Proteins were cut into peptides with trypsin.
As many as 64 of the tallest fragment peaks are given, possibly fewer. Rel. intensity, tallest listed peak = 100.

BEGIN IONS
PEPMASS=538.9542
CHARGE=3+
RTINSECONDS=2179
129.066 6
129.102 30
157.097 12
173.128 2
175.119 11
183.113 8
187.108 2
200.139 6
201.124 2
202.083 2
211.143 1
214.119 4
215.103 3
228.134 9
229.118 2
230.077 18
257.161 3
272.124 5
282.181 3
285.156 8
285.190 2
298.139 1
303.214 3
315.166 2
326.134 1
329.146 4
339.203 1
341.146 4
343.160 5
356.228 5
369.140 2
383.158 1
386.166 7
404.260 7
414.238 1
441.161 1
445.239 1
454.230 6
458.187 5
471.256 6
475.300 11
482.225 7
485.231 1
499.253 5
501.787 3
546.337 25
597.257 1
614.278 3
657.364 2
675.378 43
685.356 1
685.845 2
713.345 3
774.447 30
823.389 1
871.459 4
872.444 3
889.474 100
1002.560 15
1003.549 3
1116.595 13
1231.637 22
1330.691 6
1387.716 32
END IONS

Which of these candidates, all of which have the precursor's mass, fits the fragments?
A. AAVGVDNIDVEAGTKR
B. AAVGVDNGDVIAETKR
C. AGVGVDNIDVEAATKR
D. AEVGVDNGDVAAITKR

Candidate C: AGVGVDNIDVEAATKR. Totals of matched b and y ions: 3 for A, 3 for B, 19 for C and 3 for D.

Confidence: 0.99
Explained peaks: y(8) (889.474), y(6) (675.378), y(13) (1387.716), y(7) (774.447), internal-GV-CO (129.102), y(5) (546.337), y(11) (1231.637), internal-DN (230.077), y(9) (1002.560), y(10) (1116.595), internal-GV (157.097), y(1) (175.119), y(4) (475.300), b(3) (228.134), b(4) (285.156), y(3) (404.260), internal-GVDN (386.166), a(3) (200.139), y(12) (1330.691), b(2) (129.066), a(6) (471.256), b(6) (499.253), internal-DNI (343.160), internal-GVD (272.124), internal-DNID (458.187), y(8)-H2O (871.459), internal-VDN (329.146), internal-GVG (214.119), y(2) (303.214), y(8)-NH3 (872.444), a(4) (257.161), y(9)++ (501.787), internal-VD (215.103), y(6)-H2O (657.364), y(13)-NH3++ (685.845), internal-VD-CO (187.108), internal-DN-CO (202.083), internal-ID (229.118), internal-ID-CO (201.124), b(9)-H2O (823.389), y(13)-H2O++ (685.356), y(8)++ (445.239)